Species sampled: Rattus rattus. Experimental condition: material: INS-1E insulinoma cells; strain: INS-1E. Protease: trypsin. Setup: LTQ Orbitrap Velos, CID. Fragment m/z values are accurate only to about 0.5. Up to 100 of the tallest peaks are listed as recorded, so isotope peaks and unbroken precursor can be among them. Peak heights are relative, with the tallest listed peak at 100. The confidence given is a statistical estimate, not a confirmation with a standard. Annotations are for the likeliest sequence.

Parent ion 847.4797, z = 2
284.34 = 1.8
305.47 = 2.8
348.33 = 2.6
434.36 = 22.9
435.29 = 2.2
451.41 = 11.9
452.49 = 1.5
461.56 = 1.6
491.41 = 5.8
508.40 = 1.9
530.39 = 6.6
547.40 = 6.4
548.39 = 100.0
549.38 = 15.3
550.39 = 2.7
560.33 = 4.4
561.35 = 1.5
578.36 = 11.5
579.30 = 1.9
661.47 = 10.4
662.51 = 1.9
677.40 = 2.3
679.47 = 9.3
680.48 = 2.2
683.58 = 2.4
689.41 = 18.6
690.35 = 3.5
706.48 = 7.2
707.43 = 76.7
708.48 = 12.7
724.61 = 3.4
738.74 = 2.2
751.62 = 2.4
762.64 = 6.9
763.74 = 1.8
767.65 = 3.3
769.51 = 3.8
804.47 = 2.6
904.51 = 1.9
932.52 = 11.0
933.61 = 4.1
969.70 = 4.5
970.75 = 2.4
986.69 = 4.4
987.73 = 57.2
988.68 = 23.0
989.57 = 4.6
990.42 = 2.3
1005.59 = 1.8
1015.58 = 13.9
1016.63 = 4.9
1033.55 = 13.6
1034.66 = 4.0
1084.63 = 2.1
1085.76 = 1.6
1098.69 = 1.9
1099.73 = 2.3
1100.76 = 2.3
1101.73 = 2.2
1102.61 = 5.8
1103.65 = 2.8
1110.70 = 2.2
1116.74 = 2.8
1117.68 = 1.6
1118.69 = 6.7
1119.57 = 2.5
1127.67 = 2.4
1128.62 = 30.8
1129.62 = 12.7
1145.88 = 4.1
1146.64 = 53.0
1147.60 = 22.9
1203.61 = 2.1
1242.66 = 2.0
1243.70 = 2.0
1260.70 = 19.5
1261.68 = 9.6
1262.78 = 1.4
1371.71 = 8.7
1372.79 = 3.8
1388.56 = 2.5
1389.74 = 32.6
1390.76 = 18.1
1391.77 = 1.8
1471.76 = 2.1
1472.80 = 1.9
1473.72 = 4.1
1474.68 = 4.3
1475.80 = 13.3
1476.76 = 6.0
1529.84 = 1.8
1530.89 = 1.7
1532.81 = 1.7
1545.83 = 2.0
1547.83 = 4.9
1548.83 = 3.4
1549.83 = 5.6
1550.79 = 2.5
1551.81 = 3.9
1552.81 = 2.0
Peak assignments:
451.41 → y1 +K(itraq8)
548.39 → y2 +P
661.47 → y3 +L
762.64 → y4 +T
987.73 → y6 +PQ
1116.74 → y7 +E
1260.70 → y9 +GS
491.41 → b2 +(itraq8)-EG
578.36 → b3 +S
707.43 → b4 +E
804.47 → b5 +P
932.52 → b6 +Q
1033.55 → b7 +T
1146.64 → b8 +L
530.39 → y2-H2O
969.70 → y6-H2O
1098.69 → y7-H2O
1099.73 → y7-NH3
1242.66 → y9-H2O
560.33 → b3-H2O
689.41 → b4-H2O
1015.58 → b7-H2O
1128.62 → b8-H2O
679.47 → a4
1118.69 → a8
434.36 → b1 or y1-NH3
452.49 → y1 iso1
549.38 → y2 iso1
561.35 → b3-H2O iso1
579.30 → b3 iso1
662.51 → y3 iso1
708.48 → b4 iso1
763.74 → y4 iso1
933.61 → b6 iso1
970.75 → y6-H2O iso1
988.68 → y6 iso1
1034.66 → b7 iso1
1117.68 → y7 iso1
1147.60 → b8 iso1
1261.68 → y9 iso1
Peptide: (itraq8)-EGSEPQTLPK(itraq8) (0.99)
PTMs: an iTRAQ 8-plex tag on the N-terminus and an iTRAQ 8-plex tag on K10 | Elemental formula: C60[13C]14H124N18[15N]2O24 | Theoretical neutral mass: 1692.9508 Da | Precursor error: -3.5 ppm | Intensity explained: 71% | Order not fixed by the main ion series: none